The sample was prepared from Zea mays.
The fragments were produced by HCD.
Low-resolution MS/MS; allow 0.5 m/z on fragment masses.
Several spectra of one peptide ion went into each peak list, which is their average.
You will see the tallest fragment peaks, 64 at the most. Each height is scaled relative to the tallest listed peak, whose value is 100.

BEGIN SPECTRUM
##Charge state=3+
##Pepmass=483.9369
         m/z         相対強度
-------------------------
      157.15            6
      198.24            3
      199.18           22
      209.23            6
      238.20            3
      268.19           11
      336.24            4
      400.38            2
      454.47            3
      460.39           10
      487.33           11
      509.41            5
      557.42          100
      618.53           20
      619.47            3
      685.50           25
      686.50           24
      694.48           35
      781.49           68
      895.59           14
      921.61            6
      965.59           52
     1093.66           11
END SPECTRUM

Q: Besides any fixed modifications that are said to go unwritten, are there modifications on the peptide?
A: No modifications to list.

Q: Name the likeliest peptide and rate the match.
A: LTAAQALSHPWVR (99%)

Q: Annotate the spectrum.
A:
557.42	y4
781.49	y6
965.59	y8
694.48	y5
618.53	y11^2
1093.66	y9
268.19	b3-H2O
460.39	y3
157.15	y1-H2O
198.24	b2-NH3